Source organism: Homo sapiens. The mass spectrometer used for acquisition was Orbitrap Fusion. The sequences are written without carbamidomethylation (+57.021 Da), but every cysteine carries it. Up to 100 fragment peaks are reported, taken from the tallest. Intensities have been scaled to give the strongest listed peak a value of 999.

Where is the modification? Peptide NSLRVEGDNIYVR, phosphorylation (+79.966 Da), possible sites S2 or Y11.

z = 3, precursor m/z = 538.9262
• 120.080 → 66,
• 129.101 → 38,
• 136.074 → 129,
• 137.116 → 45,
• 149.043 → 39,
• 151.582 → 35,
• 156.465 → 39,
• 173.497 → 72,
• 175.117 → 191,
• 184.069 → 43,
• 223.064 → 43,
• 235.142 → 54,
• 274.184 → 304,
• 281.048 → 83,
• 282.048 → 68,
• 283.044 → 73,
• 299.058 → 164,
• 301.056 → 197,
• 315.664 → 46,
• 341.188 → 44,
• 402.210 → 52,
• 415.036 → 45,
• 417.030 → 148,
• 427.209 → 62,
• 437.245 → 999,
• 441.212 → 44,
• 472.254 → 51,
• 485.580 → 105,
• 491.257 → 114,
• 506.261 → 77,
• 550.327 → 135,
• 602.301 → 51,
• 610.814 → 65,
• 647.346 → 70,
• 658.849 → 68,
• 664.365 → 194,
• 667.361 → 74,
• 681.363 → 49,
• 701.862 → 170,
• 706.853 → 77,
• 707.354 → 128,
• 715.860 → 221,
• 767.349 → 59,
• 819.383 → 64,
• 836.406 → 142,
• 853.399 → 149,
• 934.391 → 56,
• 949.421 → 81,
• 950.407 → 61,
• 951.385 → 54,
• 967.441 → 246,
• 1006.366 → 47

Placement on S2 fits y3 at 437.245, y5 at 664.365 and y7 at 836.406; placement on Y11 does not. S2 is the modified position, so the peptide reads NS[Phospho]LRVEGDNIYVR.

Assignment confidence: very strong, 99%
Assignments: y3 at 437.245 | y2 at 274.184 | b9-H3PO4 at 967.441 | y5 at 664.365 | y1 at 175.117 | y12-H3PO4++ at 701.862 | b8-H3PO4 at 853.399 | y7 at 836.406 | y4 at 550.327 | Imm-Y at 136.074 | precursor-H3PO4+++ at 506.261 | y11++ at 667.361 | y5-NH3 at 647.346 | b2 at 282.048 | y11-NH3++ at 658.849 | y10++ at 610.814 | y7-NH3 at 819.383 | b8-H3PO4++ at 427.209 | b8 at 951.385 | y10-NH3++ at 602.301 | b6-H3PO4 at 681.363 | b6-H3PO4++ at 341.188 | b2-H3PO4 at 184.069